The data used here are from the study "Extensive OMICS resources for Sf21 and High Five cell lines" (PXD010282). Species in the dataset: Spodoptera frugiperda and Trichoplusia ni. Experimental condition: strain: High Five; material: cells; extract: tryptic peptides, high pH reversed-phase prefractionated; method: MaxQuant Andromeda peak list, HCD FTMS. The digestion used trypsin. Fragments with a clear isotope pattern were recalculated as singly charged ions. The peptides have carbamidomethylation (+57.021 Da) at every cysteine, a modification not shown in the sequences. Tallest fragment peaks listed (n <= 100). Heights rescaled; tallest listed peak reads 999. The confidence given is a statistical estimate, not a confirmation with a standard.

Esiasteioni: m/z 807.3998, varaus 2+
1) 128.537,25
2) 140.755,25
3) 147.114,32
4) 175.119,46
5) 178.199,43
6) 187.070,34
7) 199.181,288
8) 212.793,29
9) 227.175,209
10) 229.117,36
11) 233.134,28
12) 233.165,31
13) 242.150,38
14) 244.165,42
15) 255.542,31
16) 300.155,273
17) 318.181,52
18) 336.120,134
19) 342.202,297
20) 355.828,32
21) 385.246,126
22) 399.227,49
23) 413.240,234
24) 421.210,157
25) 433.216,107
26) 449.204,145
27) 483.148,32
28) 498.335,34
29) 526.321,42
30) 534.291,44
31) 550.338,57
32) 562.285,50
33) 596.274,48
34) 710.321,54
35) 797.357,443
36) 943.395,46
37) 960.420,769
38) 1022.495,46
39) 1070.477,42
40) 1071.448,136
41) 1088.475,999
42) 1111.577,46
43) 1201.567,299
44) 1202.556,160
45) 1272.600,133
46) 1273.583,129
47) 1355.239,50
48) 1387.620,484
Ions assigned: 175.119 -> y1 +R, 433.216 -> y4 +GSN, 596.274 -> y5 +Y, 710.321 -> y6 +N, 797.357 -> y7 +S, 960.420 -> y8 +Y, 1088.475 -> y9 +Q, 1201.567 -> y10 +L, 1272.600 -> y11 +A, 1387.620 -> y12 +D, 227.175 -> b2 +IL, 342.202 -> b3 +D, 413.240 -> b4 +A, 526.321 -> b5 +L, 943.395 -> y8-17, 1070.477 -> y9-18, 1071.448 -> y9-17, 199.181 -> a2, 385.246 -> a4, 187.070 -> int(DA), 229.117 -> int(LD), 242.150 -> int(LQ), 300.155 -> int(LDA)
Possible peptides: {"ILDALQYSNYGSNR": "99%"}
Formula: C70H108N20O24
Monoisotopic mass: 1612.7845 Da
Precursor mass error: +0.3 ppm
Matched intensity: 78%
Cleavages seen: 10 of 13
From protein: Geranylgeranyl transferase type-1 subunit beta (LOC113503305, A0A7E5WLF7)
Observed mass: 1612.785 Da
Order not fixed by the main ion series: G11-N13